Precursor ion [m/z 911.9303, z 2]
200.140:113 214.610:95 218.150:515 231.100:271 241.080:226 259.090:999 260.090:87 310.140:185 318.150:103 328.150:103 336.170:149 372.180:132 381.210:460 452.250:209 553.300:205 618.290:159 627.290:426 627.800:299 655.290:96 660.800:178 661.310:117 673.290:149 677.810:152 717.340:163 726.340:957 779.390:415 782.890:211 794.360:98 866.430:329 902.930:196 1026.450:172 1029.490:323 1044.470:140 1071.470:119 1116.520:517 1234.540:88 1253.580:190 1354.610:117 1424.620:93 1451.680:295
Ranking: {"EEIPTHSYSPETAYAK": 0.99}
Modifications: none
Elemental formula: C81H119N19O29
Calculated monoisotopic mass: 1821.8421 Da
Error: +2.2 ppm
Explained intensity: 86%
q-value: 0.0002
What each peak is: 259.090 (b2), 726.340 (y13++), 1116.520 (y10), 218.150 (y2), 381.210 (y3), 627.290 (y11++), 779.390 (y7), 866.430 (y8), 1029.490 (y9), 1451.680 (y13), 231.100 (a2), 241.080 (b2-H2O), 782.890 (y14++), 452.250 (y4), 553.300 (y5), 902.930 (prec-H2O++), 1253.580 (y11), 310.140 (int PET-H2O), 1026.450 (b9-H2O), 717.340 (y13-H2O++), 618.290 (y11-H2O++), 677.810 (y12++), 673.290 (int PTHSYS), 1044.470 (b9), 372.180 (b3), 1354.610 (y12), 200.140 (y2-H2O), 328.150 (int PET), 794.360 (b7), 1424.620 (b13-H2O)

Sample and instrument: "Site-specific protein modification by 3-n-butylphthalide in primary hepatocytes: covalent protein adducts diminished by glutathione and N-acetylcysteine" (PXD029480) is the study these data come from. The sample material stems from Rattus norvegicus. The digestion used trypsin. The mass spectrometer used for acquisition was Q Exactive HF-X.